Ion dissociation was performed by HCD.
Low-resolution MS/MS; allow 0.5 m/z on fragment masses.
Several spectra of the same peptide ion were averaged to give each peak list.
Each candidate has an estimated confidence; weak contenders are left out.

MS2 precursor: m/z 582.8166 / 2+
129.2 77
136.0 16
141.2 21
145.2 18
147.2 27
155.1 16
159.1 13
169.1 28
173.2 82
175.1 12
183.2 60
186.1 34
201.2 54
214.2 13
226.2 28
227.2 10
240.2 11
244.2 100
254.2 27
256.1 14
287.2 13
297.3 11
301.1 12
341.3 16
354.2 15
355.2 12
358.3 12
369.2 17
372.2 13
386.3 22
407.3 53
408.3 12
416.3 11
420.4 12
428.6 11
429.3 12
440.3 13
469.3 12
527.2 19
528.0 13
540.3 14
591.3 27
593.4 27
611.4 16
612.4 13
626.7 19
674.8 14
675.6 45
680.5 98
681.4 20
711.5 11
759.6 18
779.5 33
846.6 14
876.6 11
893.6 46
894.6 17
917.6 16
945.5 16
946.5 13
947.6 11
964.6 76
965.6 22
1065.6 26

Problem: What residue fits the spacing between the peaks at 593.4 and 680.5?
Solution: The gap equals 87.1 and corresponds to serine (S), which has a residue mass of 87.0.

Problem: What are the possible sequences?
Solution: VTANVSSVYPK (prob. 99%)

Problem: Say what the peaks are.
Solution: 129.2 is y1-H2O, 136.0 is Imm-Y, 147.2 is y1, 173.2 is a2, 183.2 is b2-H2O, 201.2 is b2, 226.2 is y2-H2O, 244.2 is y2 or a3, 254.2 is b3-H2O, 297.3 is y5²⁺, 358.3 is a4, 369.2 is b4-NH3, 386.3 is b4, 407.3 is y3, 408.3 is y3 M+1, 593.4 is y5, 680.5 is y6, 681.4 is y6 M+1, 779.5 is y7, 876.6 is y8-NH3, 893.6 is y8, 894.6 is y8 M+1, 964.6 is y9, 965.6 is y9 M+1, 1065.6 is y10

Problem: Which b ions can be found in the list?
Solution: b2 and b4.

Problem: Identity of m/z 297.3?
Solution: At m/z 297.3: y5²⁺, corresponding to the last 5 residues (SVYPK), charge 2+.

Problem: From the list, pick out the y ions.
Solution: y1, y3, y5, y6, y7, y8, y9 and y10.